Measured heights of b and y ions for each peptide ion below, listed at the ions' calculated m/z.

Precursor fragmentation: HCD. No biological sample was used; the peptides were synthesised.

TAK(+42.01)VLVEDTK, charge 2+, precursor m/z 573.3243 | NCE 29
147.113; 50 (y(1))
173.092; 220 (b(2))
248.160; 300 (y(2))
343.198; 689 (b(3))
363.187; 100 (y(3))
442.266; 180 (b(4))
487.282; 410 (y(8)++)
492.230; 230 (y(4))
522.800; 70 (y(9)++)
555.350; 70 (b(5))
591.298; 350 (y(5))
654.419; 20 (b(6))
704.383; 999 (y(6))
803.451; 939 (y(7))
973.556; 509 (y(8))
1044.594; 40 (y(9))

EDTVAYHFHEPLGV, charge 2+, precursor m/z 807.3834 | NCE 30
118.086; 30 (y(1))
175.108; 60 (y(2))
245.077; 170 (b(2))
288.192; 150 (y(3))
346.124; 380 (b(3))
385.245; 999 (y(4))
445.193; 130 (b(4))
514.287; 60 (y(5))
516.230; 160 (b(5))
549.772; 30 (y(9)++)
550.743; 70 (b(9)++)
585.291; 110 (y(10)++)
615.265; 440 (b(10)++)
634.825; 40 (y(11)++)
651.346; 150 (y(6))
663.791; 460 (b(11)++)
679.293; 50 (b(6))
685.349; 160 (y(12)++)
720.333; 220 (b(12)++)
742.862; 50 (y(13)++)
748.844; 190 (b(13)++)
816.352; 160 (b(7))
935.473; 290 (y(8))
963.421; 140 (b(8))
1098.537; 250 (y(9))
1100.480; 230 (b(9))
1169.574; 380 (y(10))
1229.522; 679 (b(10))
1268.642; 60 (y(11))

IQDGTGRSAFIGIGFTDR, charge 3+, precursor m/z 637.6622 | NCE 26
175.119; 30 (y(1))
242.150; 170 (b(2))
354.687; 20 (y(6)++)
357.177; 40 (b(3))
391.194; 20 (y(3))
439.740; 20 (y(8)++)
443.723; 40 (b(9)++)
517.257; 80 (b(10)++)
538.262; 80 (y(4))
573.799; 30 (b(11)++)
595.283; 340 (y(5))
602.309; 70 (b(12)++)
658.852; 20 (b(13)++)
687.362; 20 (b(14)++)
698.870; 40 (y(13)++)
708.367; 60 (y(6))
749.394; 20 (y(14)++)
765.389; 320 (y(7))
777.905; 220 (y(15)++)
835.418; 999 (y(16)++)
878.473; 60 (y(8))
886.438; 40 (b(9))
899.448; 190 (y(17)++)
1025.542; 20 (y(9))
1033.506; 140 (b(10))
1146.590; 30 (b(11))
1203.612; 70 (b(12))

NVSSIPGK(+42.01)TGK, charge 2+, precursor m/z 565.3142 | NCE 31
204.134; 10 (y(2))
214.119; 320 (b(2))
301.151; 40 (b(3))
305.182; 40 (y(3))
315.184; 20 (y(6)++)
388.183; 20 (b(4))
475.287; 30 (y(4))
501.267; 30 (b(5))
532.309; 30 (y(5))
629.362; 999 (y(6))
742.446; 80 (y(7))
829.478; 100 (y(8))
916.510; 539 (y(9))

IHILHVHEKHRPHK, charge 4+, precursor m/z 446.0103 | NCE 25
147.113; 110 (y(1))
251.150; 480 (b(2))
307.692; 90 (b(5)++)
337.696; 50 (y(5)++)
356.865; 90 (y(8)+++)
364.234; 110 (b(3))
389.888; 100 (y(9)+++)
401.743; 80 (y(6)++)
435.574; 170 (y(10)+++)
466.265; 70 (y(7)++)
467.606; 50 (b(11)+++)
473.269; 160 (y(11)+++)
477.318; 40 (b(4))
490.277; 30 (b(8)++)
510.964; 999 (y(12)+++)
534.794; 400 (y(8)++)
545.643; 340 (b(13)+++)
556.650; 779 (y(13)+++)
584.328; 180 (y(9)++)
614.377; 130 (b(5))
652.858; 140 (y(10)++)
674.385; 60 (y(5))
700.905; 30 (b(11)++)
709.400; 100 (y(11)++)
765.942; 40 (y(12)++)
802.479; 30 (y(6))

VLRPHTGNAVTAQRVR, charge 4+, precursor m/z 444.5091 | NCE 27
175.119; 196 (y(1))
213.160; 89 (b(2))
302.190; 339 (b(5)++)
352.714; 268 (b(6)++)
365.720; 178 (y(6)++)
391.555; 161 (y(11)+++)
415.254; 214 (y(7)++)
438.246; 89 (b(8)++)
450.772; 321 (y(8)++)
469.592; 107 (y(13)+++)
473.764; 268 (b(9)++)
507.794; 606 (y(9)++)
521.626; 518 (y(14)+++)
536.305; 928 (y(10)++)
559.320; 999 (y(15)+++)
586.828; 749 (y(11)++)
603.373; 410 (b(5))
703.884; 89 (y(13)++)

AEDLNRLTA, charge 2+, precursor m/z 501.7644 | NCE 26
191.103; 210 (y(2))
201.087; 509 (b(2))
304.187; 10 (y(3))
316.114; 280 (b(3))
350.175; 70 (b(6)++)
406.717; 30 (b(7)++)
429.198; 30 (b(4))
457.241; 150 (b(8)++)
460.288; 60 (y(4))
466.246; 20 (y(8)++)
574.331; 320 (y(5))
687.415; 210 (y(6))
699.342; 110 (b(6))
802.442; 999 (y(7))
812.426; 220 (b(7))
913.474; 50 (b(8))
931.484; 40 (y(8))

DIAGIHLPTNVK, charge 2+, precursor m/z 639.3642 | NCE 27
147.113; 250 (y(1))
229.118; 390 (b(2))
246.181; 120 (y(2))
300.155; 140 (b(3))
357.177; 659 (b(4))
360.224; 50 (y(3))
404.737; 330 (y(7)++)
461.272; 120 (y(4))
470.261; 150 (b(5))
489.790; 400 (y(9)++)
516.777; 60 (b(10)++)
525.309; 999 (y(10)++)
558.325; 949 (y(5))
566.311; 40 (b(11)++)
581.851; 280 (y(11)++)
607.320; 360 (b(6))
671.409; 430 (y(6))
720.404; 420 (b(7))
808.468; 739 (y(7))
817.457; 10 (b(8))
918.504; 40 (b(9))
921.552; 50 (y(8))
978.573; 180 (y(9))
1032.547; 180 (b(10))
1049.610; 200 (y(10))
1131.616; 160 (b(11))

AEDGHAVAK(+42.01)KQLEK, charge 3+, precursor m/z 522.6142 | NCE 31
147.113; 100 (y(1))
201.087; 210 (b(2))
276.155; 50 (y(2))
316.114; 30 (b(3))
323.200; 10 (y(5)++)
389.239; 50 (y(3))
408.253; 20 (y(6)++)
443.771; 50 (y(7)++)
510.194; 50 (b(5))
517.298; 80 (y(4))
528.824; 90 (y(9)++)
581.231; 50 (b(6))
589.302; 40 (b(11)++)
597.354; 130 (y(10)++)
625.864; 250 (y(11)++)
645.393; 110 (y(5))
645.844; 30 (b(12)++)
680.300; 60 (b(7))
683.378; 999 (y(12)++)
710.365; 30 (b(13)++)
747.899; 310 (y(13)++)
751.337; 40 (b(8))
815.499; 60 (y(6))
886.536; 120 (y(7))
921.442; 50 (b(9))
985.604; 80 (y(8))
1049.537; 10 (b(10))
1056.641; 70 (y(9))

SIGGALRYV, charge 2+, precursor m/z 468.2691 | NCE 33
201.123; 100 (b(2))
258.145; 10 (b(3))
281.150; 10 (y(2))
437.251; 30 (y(3))
550.335; 50 (y(4))
621.372; 30 (y(5))
678.393; 70 (y(6))
735.415; 999 (y(7))

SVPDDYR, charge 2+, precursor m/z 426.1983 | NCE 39
175.119; 150 (y(1))
187.108; 60 (b(2))
333.148; 70 (y(5)++)
338.182; 999 (y(2))
453.209; 170 (y(3))
568.236; 280 (y(4))
665.289; 180 (y(5))

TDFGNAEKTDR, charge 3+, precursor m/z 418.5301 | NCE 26
175.119; 90 (y(1))
217.082; 340 (b(2))
290.146; 20 (y(2))
360.188; 40 (y(6)++)
391.194; 70 (y(3))
417.209; 100 (y(7)++)
445.720; 420 (y(8)++)
519.254; 999 (y(9)++)
576.768; 360 (y(10)++)
648.331; 40 (y(5))
719.368; 30 (y(6))
833.411; 10 (y(7))
890.433; 30 (y(8))

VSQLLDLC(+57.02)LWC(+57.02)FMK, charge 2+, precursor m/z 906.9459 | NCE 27
147.113; 90 (y(1))
187.108; 40 (b(2))
278.153; 100 (y(2))
315.166; 360 (b(3))
425.222; 180 (y(3))
428.250; 360 (b(4))
541.334; 160 (b(5))
585.252; 410 (y(4))
656.361; 150 (b(6))
749.866; 20 (y(11)++)
769.445; 90 (b(7))
771.332; 370 (y(5))
813.896; 70 (y(12)++)
857.412; 30 (y(13)++)
884.416; 230 (y(6))
929.476; 60 (b(8))
1042.560; 50 (b(9))
1044.446; 669 (y(7))
1157.530; 370 (y(8))
1228.639; 40 (b(10))
1272.557; 999 (y(9))
1385.641; 569 (y(10))
1388.670; 10 (b(11))
1498.725; 210 (y(11))

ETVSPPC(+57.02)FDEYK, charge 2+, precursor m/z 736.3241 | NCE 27
147.113; 30 (y(1))
231.098; 140 (b(2))
310.176; 80 (y(2))
330.166; 100 (b(3))
417.198; 110 (b(4))
439.219; 30 (y(3))
479.702; 70 (y(7)++)
528.229; 999 (y(8)++)
554.246; 30 (y(4))
571.745; 140 (y(9)++)
701.314; 30 (y(5))
861.345; 30 (y(6))
958.398; 290 (y(7))
1055.450; 949 (y(8))
1142.482; 380 (y(9))
1241.551; 80 (y(10))